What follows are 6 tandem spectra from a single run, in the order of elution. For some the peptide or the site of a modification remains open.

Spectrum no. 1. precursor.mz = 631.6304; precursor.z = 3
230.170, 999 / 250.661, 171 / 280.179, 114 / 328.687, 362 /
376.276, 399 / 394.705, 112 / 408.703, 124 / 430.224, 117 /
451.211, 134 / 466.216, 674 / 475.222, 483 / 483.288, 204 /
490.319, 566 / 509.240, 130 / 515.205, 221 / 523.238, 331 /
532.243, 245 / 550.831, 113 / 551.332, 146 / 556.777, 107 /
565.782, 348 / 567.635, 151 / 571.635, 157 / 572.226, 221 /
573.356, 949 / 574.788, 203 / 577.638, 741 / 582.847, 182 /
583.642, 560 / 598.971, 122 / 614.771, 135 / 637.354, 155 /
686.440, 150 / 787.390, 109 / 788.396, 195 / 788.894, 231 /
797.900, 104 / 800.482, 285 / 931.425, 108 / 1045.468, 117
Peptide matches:
- [TMT6plex]-NRSS[Phospho]C[Carbamidomethyl]DNIM[Oxidation]NK[TMT6plex]: medium, 75%
- [TMT6plex]-NRS[Phospho]SC[Carbamidomethyl]DNIM[Oxidation]NK[TMT6plex]: very low, 20%
Protein's organism: Plasmodium falciparum | Measured neutral mass: 1891.869 Da
Ion assignments (top candidate): 230.170 -> whole tag | 250.661 -> b2^2 | 328.687 -> b4-H3PO4^2 | 376.276 -> y1 | 408.703 -> b5-H3PO4^2 | 466.216 -> b6-H3PO4^2 | 483.288 -> b2-NH3 | 490.319 -> y2 | 515.205 -> b6^2 | 523.238 -> b7-H3PO4^2 | 572.226 -> b7^2 | 573.356 -> y3-CH4SO | 598.971 -> precursor-H3PO4^3 | 637.354 -> y3 | 686.440 -> y4-CH4SO | 800.482 -> y5-CH4SO | 931.425 -> b6-H3PO4 | 1045.468 -> b7-H3PO4

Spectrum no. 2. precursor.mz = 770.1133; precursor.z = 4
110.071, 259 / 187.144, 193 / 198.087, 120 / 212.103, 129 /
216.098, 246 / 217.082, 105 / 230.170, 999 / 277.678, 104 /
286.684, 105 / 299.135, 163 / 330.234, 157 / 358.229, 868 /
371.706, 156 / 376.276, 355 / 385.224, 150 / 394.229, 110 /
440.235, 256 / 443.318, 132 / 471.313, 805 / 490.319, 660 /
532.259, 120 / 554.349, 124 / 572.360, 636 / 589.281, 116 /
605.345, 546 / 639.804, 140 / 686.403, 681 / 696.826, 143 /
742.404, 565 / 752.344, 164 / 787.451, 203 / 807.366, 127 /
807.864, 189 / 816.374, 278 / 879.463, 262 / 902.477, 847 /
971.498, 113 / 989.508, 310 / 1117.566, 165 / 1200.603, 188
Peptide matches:
- [TMT6plex]-QITNTDSQTIQQNTNS[Phospho]DHHDNK[TMT6plex]: fairly high, 95%
PTMs: a TMT 6/10/11-plex tag on the N-terminus, phosphorylation on S16 and a TMT 6/10/11-plex tag on K22 | Cleavages seen: 13 of 21 | Protein's organism: Plasmodium falciparum | Measured neutral mass: 3076.424 Da
Ion assignments: 110.071 -> Imm-H | 198.087 -> int(TN-H2O) | 216.098 -> int(TN) | 217.082 -> int(TD) | 230.170 -> whole tag | 330.234 -> a1 | 358.229 -> b1 | 371.706 -> y4^2 | 376.276 -> y1 | 440.235 -> y5^2 | 443.318 -> a2 | 471.313 -> b2 | 490.319 -> y2 | 532.259 -> y7-H3PO4^2 | 554.349 -> b3-H2O | 572.360 -> b3 | 589.281 -> y8-H3PO4^2 | 605.345 -> y3 | 639.804 -> y9-H3PO4^2 | 686.403 -> b4 | 696.826 -> y10-H3PO4^2 | 742.404 -> y4 | 787.451 -> b5 | 879.463 -> y5 | 902.477 -> b6 | 971.498 -> b7-H2O | 989.508 -> b7 | 1117.566 -> b8 | 1200.603 -> b9-H2O

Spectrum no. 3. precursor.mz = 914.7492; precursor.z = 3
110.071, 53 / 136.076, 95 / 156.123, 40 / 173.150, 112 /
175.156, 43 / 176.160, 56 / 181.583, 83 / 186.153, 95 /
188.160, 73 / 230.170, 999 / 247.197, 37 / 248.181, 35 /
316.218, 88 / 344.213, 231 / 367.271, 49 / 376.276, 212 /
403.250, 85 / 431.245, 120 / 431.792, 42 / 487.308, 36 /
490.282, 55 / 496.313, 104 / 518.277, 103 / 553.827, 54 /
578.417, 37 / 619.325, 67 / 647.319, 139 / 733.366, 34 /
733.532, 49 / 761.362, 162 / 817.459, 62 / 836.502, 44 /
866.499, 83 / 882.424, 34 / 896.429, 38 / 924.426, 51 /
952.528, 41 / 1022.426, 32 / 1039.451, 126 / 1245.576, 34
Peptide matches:
- [TMT6plex]-NSSENYDNGSGS[Phospho]DDEEK[TMT6plex]K[TMT6plex]: low, 50%
- [TMT6plex]-NSSENYDNGS[Phospho]GSDDEEK[TMT6plex]K[TMT6plex]: low, 50%
Protein's organism: Plasmodium falciparum | Measured neutral mass: 2741.226 Da
Ion assignments (top candidate): 136.076 -> Imm-Y | 230.170 -> whole tag | 316.218 -> a1 | 344.213 -> b1 | 367.271 -> y2^2 | 376.276 -> y1 | 403.250 -> a2 | 431.245 -> b2 | 431.792 -> y3^2 | 487.308 -> y4-H2O^2 | 490.282 -> a3 | 496.313 -> y4^2 | 518.277 -> b3 | 553.827 -> y5^2 | 619.325 -> a4 | 647.319 -> b4 | 733.366 -> a5 | 733.532 -> y2 | 761.362 -> b5 | 896.429 -> a6 | 924.426 -> b6 | 1022.426 -> b7-NH3 | 1039.451 -> b7

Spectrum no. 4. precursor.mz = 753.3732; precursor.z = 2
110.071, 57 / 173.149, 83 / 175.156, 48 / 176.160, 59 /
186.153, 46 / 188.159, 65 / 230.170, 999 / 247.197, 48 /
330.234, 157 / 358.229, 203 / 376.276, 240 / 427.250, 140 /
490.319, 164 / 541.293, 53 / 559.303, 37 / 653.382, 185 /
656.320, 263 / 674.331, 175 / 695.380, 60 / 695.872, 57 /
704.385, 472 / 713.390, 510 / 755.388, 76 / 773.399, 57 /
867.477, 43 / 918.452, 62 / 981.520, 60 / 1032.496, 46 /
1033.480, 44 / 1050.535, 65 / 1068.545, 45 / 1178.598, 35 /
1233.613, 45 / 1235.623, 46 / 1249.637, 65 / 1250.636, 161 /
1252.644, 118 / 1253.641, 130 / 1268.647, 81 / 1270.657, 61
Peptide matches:
- [TMT6plex]-QS[Phospho]NDVYNK[TMT6plex]: high, 99%
PTMs: a TMT 6/10/11-plex tag on the N-terminus, phosphorylation on S2 and a TMT 6/10/11-plex tag on K8 | Cleavages seen: 6 of 7 | Protein's organism: Plasmodium falciparum | Measured neutral mass: 1504.732 Da
Ion assignments: 230.170 -> whole tag | 330.234 -> a1 | 358.229 -> b1 | 376.276 -> y1 | 427.250 -> b2-H3PO4 | 490.319 -> y2 | 541.293 -> b3-H3PO4 | 653.382 -> y3 | 656.320 -> b4-H3PO4 | 704.385 -> precursor-H3PO4^2 | 755.388 -> b5-H3PO4 | 867.477 -> y5 | 918.452 -> b6-H3PO4 | 981.520 -> y6 | 1032.496 -> b7-H3PO4 | 1050.535 -> y7-H3PO4

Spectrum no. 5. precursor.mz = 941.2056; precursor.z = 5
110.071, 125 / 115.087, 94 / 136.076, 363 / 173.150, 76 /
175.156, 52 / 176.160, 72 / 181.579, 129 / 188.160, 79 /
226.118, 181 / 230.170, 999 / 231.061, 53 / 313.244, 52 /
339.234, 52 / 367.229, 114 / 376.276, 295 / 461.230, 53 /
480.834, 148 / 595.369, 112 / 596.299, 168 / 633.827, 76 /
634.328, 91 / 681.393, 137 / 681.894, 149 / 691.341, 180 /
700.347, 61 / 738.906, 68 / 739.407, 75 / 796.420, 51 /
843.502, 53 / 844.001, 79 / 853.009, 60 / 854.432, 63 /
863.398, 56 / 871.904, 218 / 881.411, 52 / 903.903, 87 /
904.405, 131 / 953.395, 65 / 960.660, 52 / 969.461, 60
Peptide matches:
- [TMT6plex]-HNDS[Phospho]K[TMT6plex]EDDM[Oxidation]YDPQYENDDDDDDDGDNDLNK[TMT6plex]K[TMT6plex]: fairly high, 90%
PTMs: a TMT 6/10/11-plex tag on the N-terminus, phosphorylation on S4, a TMT 6/10/11-plex tag on K5, oxidation on M9, a TMT 6/10/11-plex tag on K30 and a TMT 6/10/11-plex tag on K31 | Cleavages seen: 8 of 30 | Protein's organism: Plasmodium falciparum | Measured neutral mass: 4700.992 Da
Ion assignments: 110.071 -> Imm-H | 136.076 -> Imm-Y | 230.170 -> whole tag | 339.234 -> a1 | 367.229 -> b1 | 376.276 -> y1 | 480.834 -> y4^2 | 595.369 -> y6^2 | 596.299 -> b3 | 633.827 -> b7-H3PO4^2 | 634.328 -> b7-H3PO4^2 isotope | 681.393 -> y8^2 | 681.894 -> y8^2 isotope | 691.341 -> b8-H3PO4^2 | 738.906 -> y9^2 | 739.407 -> y9^2 isotope | 796.420 -> y10^2 | 903.903 -> b11-H3PO4^2 | 904.405 -> b11-H3PO4^2 isotope | 960.660 -> y4

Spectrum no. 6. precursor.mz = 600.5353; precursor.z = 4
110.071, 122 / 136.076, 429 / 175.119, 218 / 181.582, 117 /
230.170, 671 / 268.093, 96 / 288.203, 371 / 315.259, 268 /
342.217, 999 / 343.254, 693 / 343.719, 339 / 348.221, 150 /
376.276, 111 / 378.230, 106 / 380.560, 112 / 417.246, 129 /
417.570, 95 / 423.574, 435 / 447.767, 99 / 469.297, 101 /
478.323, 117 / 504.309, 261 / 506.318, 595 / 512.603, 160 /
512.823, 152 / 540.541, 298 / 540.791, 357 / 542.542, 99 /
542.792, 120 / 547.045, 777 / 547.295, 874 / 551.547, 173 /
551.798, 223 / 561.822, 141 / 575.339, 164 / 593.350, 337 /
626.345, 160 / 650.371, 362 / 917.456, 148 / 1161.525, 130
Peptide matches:
- [TMT6plex]-LYSGTS[Phospho]DEDLRS[Phospho]LRELR: medium, 80%
- [TMT6plex]-LYSGT[Phospho]SDEDLRS[Phospho]LRELR: very low, 20%
Protein's organism: Plasmodium falciparum | Measured neutral mass: 2398.112 Da
Ion assignments (top candidate): 136.076 -> Imm-Y | 175.119 -> y1 | 230.170 -> whole tag | 288.203 -> y2 | 315.259 -> a1 | 343.254 -> b1 | 343.719 -> y5^2 | 378.230 -> y6-H3PO4^2 | 417.246 -> y3 | 478.323 -> a2 | 506.318 -> b2 | 512.823 -> y8-H3PO4^2 | 575.339 -> b3-H2O | 593.350 -> b3 | 650.371 -> b4

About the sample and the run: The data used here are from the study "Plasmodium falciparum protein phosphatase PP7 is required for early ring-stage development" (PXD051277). The sample derives from Plasmodium falciparum 3D7. Sample details: strain: 3D7 DiCre PP7-HA:loxP; material: schizonts (saponin-lysed parasite pellet); medium: RPMI 1640 with Albumax II in human erythrocytes; extract: SMOAC phosphopeptide enrichment, basic reversed-phase fractionation; tmt channels: vehicle (DMSO) vs rapamycin-induced PP7 disruption, 5 each; fraction: fraction 4. Proteins were cut into peptides with trypsin. The peptide ions were fragmented by HCD; the mass spectrometer was Orbitrap Eclipse.